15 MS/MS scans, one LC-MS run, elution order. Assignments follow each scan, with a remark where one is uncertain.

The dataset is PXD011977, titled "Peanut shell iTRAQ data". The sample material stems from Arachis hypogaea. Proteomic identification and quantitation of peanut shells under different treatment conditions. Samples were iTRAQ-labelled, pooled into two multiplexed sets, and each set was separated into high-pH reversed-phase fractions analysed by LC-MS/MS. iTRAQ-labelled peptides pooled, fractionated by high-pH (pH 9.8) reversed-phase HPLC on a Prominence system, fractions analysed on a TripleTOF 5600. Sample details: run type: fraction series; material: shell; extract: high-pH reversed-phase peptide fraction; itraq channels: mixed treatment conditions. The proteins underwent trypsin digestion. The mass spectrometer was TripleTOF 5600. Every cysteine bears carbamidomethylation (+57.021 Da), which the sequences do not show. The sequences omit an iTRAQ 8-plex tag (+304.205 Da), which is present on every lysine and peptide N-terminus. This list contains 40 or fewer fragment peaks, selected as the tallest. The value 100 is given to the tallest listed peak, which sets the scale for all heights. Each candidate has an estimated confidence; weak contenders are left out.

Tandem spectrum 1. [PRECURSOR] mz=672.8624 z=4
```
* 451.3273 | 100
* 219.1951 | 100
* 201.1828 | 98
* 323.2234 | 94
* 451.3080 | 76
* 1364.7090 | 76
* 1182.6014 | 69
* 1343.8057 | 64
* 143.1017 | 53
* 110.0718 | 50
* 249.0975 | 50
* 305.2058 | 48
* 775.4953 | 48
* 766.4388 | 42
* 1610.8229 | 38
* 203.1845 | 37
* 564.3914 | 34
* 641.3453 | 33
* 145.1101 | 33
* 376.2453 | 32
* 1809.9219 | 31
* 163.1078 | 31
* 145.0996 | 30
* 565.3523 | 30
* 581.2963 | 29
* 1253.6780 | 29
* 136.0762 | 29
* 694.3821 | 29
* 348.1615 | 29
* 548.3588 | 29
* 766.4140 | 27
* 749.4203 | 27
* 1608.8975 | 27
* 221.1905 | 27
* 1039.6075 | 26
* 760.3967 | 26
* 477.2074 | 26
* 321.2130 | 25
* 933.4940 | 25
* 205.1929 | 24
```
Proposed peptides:
1. Q(-17.03)HVESSLGGVTVEQAISNNK (less likely, 30%)
Peak annotations: {"110.0718": "imm. H", "565.3523": "y2", "641.3453": "b10++", "749.4203": "y4-NH3", "766.4388": "y4", "1182.6014": "b9", "1364.7090": "b11-H2O", "1610.8229": "b13", "1809.9219": "b15"}

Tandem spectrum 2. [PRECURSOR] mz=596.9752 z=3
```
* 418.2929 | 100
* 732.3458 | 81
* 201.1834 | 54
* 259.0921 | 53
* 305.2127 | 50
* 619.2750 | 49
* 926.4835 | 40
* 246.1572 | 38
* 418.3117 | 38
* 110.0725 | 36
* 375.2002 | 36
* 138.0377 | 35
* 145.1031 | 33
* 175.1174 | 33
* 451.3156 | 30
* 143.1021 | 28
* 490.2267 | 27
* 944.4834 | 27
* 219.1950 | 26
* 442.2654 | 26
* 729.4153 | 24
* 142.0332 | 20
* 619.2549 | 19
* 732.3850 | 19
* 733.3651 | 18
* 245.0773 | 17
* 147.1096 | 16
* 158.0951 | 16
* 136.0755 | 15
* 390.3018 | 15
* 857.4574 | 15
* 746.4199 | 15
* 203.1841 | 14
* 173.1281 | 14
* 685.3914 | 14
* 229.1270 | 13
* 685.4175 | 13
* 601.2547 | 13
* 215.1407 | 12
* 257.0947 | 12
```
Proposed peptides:
1. IVD(-18.01)DQSILEDEAR (about even, 45%)
2. IVDD(-18.01)QSILEDEAR (about even, 45%)
Too few site-determining ions to place the modification firmly.
Peak annotations (best match): {"158.0951": "y1-NH3", "175.1174": "y1", "229.1270": "y2-NH3", "245.0773": "internal ED", "246.1572": "y2", "305.2127": "tag ion", "375.2002": "y3", "390.3018": "a1", "418.2929": "b1", "442.2654": "internal QSIL", "490.2267": "y4", "601.2547": "y5-H2O", "619.2750": "y5", "729.4153": "b4", "732.3458": "y6", "857.4574": "b5", "926.4835": "b6-H2O", "944.4834": "b6"}

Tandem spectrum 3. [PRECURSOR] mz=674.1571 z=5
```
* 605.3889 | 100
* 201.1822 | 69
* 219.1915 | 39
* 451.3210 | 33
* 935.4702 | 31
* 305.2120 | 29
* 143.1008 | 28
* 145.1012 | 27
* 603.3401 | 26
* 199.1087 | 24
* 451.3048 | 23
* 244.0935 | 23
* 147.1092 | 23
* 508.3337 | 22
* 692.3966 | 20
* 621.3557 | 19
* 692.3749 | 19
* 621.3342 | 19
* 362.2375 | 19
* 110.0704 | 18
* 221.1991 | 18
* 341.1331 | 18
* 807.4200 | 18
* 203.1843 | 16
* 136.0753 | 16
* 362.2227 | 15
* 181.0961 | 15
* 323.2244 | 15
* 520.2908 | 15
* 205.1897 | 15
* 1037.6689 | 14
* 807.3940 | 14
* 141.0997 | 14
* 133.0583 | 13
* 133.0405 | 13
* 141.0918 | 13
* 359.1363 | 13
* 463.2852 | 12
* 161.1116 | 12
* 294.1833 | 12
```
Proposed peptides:
1. GTGTAN(+0.98)QCPTIEGGVESFAFKPGK (highly likely, 90%)
Error: -6.0 ppm
Peak annotations: {"244.0935": "internal EGG", "305.2120": "tag ion", "362.2375": "b1", "451.3210": "y1", "463.2852": "b2", "508.3337": "y2", "603.3401": "b4-H2O", "605.3889": "y3", "621.3557": "b4", "692.3966": "b5", "807.4200": "b6", "935.4702": "b7"}

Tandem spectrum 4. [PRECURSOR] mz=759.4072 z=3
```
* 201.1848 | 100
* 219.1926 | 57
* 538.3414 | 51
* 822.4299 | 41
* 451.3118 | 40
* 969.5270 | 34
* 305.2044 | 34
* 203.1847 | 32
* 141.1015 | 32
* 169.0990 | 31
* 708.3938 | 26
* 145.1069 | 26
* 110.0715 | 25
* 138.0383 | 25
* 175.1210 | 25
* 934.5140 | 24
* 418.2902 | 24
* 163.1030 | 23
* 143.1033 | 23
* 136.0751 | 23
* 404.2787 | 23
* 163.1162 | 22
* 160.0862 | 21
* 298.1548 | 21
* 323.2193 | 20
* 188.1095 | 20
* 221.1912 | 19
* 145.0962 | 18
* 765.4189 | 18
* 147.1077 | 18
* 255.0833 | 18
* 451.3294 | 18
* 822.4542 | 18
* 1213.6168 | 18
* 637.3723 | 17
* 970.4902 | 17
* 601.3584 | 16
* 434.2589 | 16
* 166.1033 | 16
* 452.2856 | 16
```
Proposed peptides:
1. FANAGGFIGN(+0.98)SPAEVSK isolated at M+1 (about even, 60%)
2. FANAGGFIGNSPAEVSK isolated at M+2 (less likely, 30%)
A deamidated peptide is hard to tell from a heavier isotope of the unmodified one.
From protein: Ketose-bisphosphate aldolase class-II family protein (DS421_19g645800, A0A6B9V6H0); Taxon: Arachis hypogaea
Peak annotations (best match): {"451.3118": "y1", "452.2856": "b1", "538.3414": "y2", "637.3723": "b3", "708.3938": "b4", "765.4189": "b5", "822.4299": "b6", "969.5270": "b7"}

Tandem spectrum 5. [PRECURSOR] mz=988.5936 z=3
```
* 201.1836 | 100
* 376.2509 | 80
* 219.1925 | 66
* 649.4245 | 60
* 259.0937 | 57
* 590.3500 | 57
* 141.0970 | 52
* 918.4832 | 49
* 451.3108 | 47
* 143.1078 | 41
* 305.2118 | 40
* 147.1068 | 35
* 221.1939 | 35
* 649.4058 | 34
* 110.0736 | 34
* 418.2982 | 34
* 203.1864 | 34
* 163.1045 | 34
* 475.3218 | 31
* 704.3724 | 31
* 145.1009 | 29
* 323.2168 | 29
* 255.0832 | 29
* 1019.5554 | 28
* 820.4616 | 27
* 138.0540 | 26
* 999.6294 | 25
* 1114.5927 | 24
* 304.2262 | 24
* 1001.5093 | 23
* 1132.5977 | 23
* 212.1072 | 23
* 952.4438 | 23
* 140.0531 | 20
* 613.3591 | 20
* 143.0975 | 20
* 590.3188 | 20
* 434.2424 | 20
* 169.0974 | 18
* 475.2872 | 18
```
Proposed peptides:
1. AVN(+0.98)NVN(+0.98)TIIAPALIGKDPTK (about even, 50%)
2. AVN(+0.98)N(+0.98)VNTIIAPALIGKDPTK (less likely, 10%)
Too few site-determining ions to place the modification firmly.
Peak annotations (best match): {"305.2118": "tag ion", "376.2509": "b1", "451.3108": "y1", "475.3218": "b2", "590.3500": "b3", "649.4245": "y3", "918.4832": "b6", "1001.5093": "b7-H2O", "1114.5927": "b8-H2O", "1132.5977": "b8"}

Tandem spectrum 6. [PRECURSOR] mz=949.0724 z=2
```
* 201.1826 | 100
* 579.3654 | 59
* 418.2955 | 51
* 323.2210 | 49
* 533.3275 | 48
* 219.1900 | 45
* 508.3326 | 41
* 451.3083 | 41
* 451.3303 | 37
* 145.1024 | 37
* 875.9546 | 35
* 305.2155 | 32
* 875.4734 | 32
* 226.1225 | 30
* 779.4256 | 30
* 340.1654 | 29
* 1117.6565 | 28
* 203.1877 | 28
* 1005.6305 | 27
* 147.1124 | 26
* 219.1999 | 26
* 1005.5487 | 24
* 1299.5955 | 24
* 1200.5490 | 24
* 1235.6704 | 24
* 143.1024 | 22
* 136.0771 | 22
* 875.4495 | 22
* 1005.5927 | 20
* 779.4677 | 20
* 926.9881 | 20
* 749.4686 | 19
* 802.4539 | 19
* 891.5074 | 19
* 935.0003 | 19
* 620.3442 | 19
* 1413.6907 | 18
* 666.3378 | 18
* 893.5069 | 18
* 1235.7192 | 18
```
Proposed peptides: not identified

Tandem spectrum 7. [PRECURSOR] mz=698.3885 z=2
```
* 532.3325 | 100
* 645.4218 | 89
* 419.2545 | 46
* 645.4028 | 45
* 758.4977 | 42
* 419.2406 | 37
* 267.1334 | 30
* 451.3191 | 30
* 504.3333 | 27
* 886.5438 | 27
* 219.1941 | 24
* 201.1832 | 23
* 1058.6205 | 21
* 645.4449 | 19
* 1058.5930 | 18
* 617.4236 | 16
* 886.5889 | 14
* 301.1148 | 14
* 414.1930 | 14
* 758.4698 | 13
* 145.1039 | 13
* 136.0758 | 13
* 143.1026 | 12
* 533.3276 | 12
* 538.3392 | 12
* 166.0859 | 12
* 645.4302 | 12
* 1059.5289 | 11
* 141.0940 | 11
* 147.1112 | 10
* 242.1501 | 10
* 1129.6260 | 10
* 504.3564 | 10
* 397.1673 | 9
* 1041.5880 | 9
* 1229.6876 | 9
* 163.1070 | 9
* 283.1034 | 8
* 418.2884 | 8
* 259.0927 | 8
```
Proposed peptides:
1. NLILQGDATF (almost certain, 99%)
Error: -6.3 ppm
Peak annotations: {"166.0859": "y1", "242.1501": "internal LQ", "267.1334": "y2", "301.1148": "internal QGD", "419.2545": "b1", "532.3325": "b2", "617.4236": "a3", "645.4218": "b3", "1041.5880": "b7-NH3", "1058.6205": "b7"}

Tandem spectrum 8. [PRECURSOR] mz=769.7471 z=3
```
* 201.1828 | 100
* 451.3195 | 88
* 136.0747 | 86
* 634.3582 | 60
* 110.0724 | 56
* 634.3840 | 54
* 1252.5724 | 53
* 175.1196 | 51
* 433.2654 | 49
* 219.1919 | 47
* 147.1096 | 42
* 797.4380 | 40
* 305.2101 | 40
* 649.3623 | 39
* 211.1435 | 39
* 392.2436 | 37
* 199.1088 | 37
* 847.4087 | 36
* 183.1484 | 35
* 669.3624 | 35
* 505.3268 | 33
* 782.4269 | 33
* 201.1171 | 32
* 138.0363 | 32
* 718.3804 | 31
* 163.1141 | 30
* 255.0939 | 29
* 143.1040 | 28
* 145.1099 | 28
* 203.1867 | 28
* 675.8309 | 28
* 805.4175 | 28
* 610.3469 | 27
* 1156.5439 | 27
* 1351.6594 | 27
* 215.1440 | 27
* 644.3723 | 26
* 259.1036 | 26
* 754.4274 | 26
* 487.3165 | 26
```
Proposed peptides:
1. SLEPILPPEDDFPYTIR isolated at M+1 (more likely than not, 80%)
Peak annotations: {"136.0747": "imm. Y", "175.1196": "y1", "305.2101": "tag ion", "392.2436": "b1", "487.3165": "b2-H2O", "505.3268": "b2", "634.3840": "b3", "649.3623": "y5", "1252.5724": "y10"}

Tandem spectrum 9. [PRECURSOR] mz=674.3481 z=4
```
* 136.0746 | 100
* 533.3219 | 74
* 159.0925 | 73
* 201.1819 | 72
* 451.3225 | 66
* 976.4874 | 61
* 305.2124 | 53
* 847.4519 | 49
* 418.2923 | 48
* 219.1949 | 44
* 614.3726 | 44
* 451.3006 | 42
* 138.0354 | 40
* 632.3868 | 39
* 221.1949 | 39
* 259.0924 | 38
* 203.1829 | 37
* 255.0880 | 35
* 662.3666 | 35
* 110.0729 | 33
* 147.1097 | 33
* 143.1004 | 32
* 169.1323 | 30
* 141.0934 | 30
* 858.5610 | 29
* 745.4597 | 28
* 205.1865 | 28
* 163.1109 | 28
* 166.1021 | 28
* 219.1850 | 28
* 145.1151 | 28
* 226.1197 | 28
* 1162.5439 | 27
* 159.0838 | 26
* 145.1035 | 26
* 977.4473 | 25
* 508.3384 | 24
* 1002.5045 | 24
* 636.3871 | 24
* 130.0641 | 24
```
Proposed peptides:
1. IDEANEWIYSGINN(+0.98)GVYK (about even, 55%)
2. IDEANEWIYSGIN(+0.98)NGVYK (less likely, 15%)
3. IDEANEWIYSGINNGVYK isolated at M+1 (less likely, 15%)
A deamidated peptide is hard to tell from a heavier isotope of the unmodified one.
From protein: GST C-terminal domain-containing protein (Ahy_B04g070758, A0A444ZJ26); Taxon: Arachis hypogaea
Peak annotations (best match): {"136.0746": "imm. Y", "159.0925": "imm. W", "305.2124": "tag ion", "418.2923": "b1", "451.3225": "y1", "533.3219": "b2", "614.3726": "y2", "662.3666": "b3", "847.4519": "b5", "976.4874": "b6"}

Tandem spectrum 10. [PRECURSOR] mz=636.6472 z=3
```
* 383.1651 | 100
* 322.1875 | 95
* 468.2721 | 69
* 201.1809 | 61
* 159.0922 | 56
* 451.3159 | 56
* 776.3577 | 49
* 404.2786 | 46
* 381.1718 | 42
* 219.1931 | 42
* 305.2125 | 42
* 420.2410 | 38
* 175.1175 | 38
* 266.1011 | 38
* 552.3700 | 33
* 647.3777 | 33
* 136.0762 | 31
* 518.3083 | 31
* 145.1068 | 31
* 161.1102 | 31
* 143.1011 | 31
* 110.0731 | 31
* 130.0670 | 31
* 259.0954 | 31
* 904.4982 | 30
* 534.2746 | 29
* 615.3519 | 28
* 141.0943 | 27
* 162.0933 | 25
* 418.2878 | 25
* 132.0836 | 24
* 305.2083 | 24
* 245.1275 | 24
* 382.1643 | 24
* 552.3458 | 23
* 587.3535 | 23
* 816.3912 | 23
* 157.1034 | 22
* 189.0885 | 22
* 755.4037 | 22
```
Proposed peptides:
1. YFWTMVNQPN(+0.98)FR (highly likely, 95%)
Error: -7.6 ppm
Peak annotations: {"136.0762": "imm. Y", "159.0922": "imm. W", "175.1175": "y1", "305.2125": "tag ion", "322.1875": "y2", "468.2721": "b1", "534.2746": "y4", "587.3535": "a2", "615.3519": "b2", "776.3577": "y6"}

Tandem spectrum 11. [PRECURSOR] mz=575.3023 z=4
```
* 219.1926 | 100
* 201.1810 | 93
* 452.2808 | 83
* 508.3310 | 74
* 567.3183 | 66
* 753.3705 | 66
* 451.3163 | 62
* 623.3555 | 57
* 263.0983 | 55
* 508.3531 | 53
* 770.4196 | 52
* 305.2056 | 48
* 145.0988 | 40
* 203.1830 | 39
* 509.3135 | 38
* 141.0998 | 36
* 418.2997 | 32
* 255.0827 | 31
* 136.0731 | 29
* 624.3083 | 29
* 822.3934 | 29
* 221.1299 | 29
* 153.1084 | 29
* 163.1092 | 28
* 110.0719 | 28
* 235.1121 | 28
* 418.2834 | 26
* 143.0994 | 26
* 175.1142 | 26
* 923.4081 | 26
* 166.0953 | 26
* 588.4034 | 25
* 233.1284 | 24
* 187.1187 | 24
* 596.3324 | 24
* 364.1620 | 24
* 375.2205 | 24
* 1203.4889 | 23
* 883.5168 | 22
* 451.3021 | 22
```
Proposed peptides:
1. FN(+0.98)GESTFDVLIFDGK (highly likely, 95%)
Error: -10.4 ppm; From protein: TF-B3 domain-containing protein (Ahy_B06g086045, A0A444YWJ8); Taxon: Arachis hypogaea
Peak annotations: {"451.3163": "y1", "452.2808": "b1", "508.3310": "y2", "567.3183": "b2", "596.3324": "a3", "623.3555": "y3", "753.3705": "b4", "770.4196": "y4", "822.3934": "b5-H2O", "883.5168": "y5"}

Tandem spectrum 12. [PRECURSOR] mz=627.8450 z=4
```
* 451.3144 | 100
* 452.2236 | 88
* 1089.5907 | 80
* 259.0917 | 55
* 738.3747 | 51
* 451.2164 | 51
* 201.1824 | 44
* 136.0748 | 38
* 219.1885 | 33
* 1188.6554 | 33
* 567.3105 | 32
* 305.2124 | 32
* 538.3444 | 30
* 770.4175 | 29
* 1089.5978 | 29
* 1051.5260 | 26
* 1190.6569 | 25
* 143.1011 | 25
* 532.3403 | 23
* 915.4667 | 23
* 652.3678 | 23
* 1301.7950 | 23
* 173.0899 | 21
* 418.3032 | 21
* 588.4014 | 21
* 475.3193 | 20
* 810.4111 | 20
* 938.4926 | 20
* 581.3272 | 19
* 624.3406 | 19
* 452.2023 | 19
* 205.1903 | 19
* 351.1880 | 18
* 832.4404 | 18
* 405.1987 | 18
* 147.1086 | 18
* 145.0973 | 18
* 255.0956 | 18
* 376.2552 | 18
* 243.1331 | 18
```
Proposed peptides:
1. NINADTVAGELAAALEAEK (about even, 45%)
Peak annotations: {"305.2124": "tag ion", "451.3144": "y1", "532.3403": "b2", "832.4404": "b5", "915.4667": "b6-H2O", "1089.5978": "y8-NH3"}

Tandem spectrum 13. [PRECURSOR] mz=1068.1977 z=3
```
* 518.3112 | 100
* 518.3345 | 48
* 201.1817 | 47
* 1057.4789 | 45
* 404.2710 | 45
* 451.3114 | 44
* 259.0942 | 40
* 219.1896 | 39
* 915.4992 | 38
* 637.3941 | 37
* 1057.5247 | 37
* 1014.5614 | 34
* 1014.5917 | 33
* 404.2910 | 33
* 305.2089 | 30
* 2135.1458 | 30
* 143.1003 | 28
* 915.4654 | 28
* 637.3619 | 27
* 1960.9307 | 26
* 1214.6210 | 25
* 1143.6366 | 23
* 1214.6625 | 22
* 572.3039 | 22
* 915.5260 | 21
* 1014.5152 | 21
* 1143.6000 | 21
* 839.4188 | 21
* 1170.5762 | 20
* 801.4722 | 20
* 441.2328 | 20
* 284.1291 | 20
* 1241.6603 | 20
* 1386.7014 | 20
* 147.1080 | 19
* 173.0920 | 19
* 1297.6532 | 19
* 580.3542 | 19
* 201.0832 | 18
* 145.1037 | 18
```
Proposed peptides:
1. VNPWNVEATAEAMNEAISMSDGEK isolated at M+1 (more likely than not, 80%)
2. VNPWNVEATAEAMN(+0.98)EAISMSDGEK (less likely, 5%)
A deamidated peptide is hard to tell from a heavier isotope of the unmodified one.
Peak annotations (best match): {"305.2089": "tag ion", "451.3114": "y1", "580.3542": "y2", "637.3941": "y3", "915.4992": "b5", "1014.5614": "b6", "1057.5247": "y7", "1143.6000": "b7", "1170.5762": "y8", "1214.6625": "b8", "1960.9307": "b15"}

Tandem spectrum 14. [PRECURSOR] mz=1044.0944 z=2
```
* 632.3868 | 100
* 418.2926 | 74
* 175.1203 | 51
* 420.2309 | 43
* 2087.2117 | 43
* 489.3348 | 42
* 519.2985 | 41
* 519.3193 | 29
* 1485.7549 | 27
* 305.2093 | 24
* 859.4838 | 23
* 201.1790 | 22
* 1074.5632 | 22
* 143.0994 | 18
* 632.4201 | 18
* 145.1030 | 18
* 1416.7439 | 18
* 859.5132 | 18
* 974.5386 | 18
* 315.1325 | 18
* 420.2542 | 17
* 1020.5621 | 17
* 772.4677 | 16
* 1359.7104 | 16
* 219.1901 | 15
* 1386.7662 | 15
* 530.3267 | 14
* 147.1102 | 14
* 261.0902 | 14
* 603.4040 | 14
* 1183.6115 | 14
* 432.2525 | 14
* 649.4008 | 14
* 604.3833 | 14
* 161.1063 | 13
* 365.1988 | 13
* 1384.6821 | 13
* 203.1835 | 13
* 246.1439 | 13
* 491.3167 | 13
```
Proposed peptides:
1. LALTSLYSLESTISQR isolated at M+1 (about even, 45%)
2. LALTSLYSLESTISQ(+0.98)R (less likely, 20%)
A deamidated peptide is hard to tell from a heavier isotope of the unmodified one.
Peak annotations (best match): {"175.1203": "y1", "418.2926": "b1", "489.3348": "b2", "1183.6115": "y10"}

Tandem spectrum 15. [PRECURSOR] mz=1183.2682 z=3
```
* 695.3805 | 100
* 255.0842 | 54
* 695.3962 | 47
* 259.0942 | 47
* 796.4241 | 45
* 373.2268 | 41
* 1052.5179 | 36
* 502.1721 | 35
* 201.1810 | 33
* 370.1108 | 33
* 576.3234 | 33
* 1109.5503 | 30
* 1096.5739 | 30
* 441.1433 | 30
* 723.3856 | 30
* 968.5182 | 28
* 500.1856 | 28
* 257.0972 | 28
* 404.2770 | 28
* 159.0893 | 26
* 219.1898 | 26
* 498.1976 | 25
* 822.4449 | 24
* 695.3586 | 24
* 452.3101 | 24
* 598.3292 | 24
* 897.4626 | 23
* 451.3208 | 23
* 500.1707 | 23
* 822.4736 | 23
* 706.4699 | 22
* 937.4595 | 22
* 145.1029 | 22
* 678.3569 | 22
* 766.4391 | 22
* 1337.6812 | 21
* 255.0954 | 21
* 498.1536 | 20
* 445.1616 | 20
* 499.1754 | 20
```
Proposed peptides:
1. VGDFVDDGLN(+0.98)GSLETIDGGWVQATTPPQPTR (about even, 50%)
2. VGDFVDDGLNGSLETIDGGWVQATTPPQPTR isolated at M+1 (about even, 40%)
A deamidated peptide is hard to tell from a heavier isotope of the unmodified one.
Peak annotations (best match): {"159.0893": "imm. W", "373.2268": "y3", "404.2770": "b1", "576.3234": "b3", "598.3292": "y5", "678.3569": "y6-NH3", "695.3805": "y6", "695.3962": "a4", "723.3856": "b4", "796.4241": "y7", "822.4736": "b5", "897.4626": "y8", "968.5182": "y9", "1052.5179": "b7", "1096.5739": "y10", "1109.5503": "b8"}